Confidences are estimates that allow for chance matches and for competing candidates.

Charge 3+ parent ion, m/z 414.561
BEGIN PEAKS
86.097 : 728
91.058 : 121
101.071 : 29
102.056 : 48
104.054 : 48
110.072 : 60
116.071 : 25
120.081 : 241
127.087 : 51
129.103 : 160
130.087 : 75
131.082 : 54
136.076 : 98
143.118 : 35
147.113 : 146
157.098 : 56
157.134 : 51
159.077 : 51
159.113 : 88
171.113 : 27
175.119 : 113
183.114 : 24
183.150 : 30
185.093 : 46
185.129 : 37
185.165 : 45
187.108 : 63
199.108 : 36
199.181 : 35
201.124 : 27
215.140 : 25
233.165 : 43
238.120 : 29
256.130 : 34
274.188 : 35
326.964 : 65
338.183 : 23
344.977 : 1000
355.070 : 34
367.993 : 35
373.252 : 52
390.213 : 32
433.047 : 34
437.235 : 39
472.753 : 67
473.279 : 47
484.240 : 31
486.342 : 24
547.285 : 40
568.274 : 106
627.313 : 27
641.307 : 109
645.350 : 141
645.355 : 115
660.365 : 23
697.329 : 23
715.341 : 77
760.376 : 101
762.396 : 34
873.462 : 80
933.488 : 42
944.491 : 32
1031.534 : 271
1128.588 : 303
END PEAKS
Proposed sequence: LPSALDNRPMK
Probability correct: 0.99
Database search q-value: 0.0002; Neutral mass: 1240.661 Da; Residues the ladder does not order: N7-M10
Identified fragments: 147.11 [y1]; 645.35 [y5]; 760.38 [y6]; 873.46 [y7]; 437.24 [y7++]; 944.49 [y8]; 472.75 [y8++]; 1031.53 [y9]; 1128.59 [y10]; 129.10 [y1-H2O]; 130.09 [y1-NH3]; 183.15 [a2]; 238.12 [int PSA-H2O]; 256.13 [int PSA]; 484.24 [int PSALD]; 86.10 [L/I immonium]; 104.05 [M immonium]

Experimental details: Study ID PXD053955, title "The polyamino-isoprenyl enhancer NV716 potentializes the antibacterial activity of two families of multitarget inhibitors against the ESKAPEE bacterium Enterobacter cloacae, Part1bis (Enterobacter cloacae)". organism=Enterobacter cloacae. Experimental condition: strain: ATCC 23355; material: cell lysate; extract: streptavidin enrichment of click-labelled proteins. enzyme=trypsin. Instrument | Q Exactive Plus. The software merged each recognised isotope cluster into one peak at charge 1.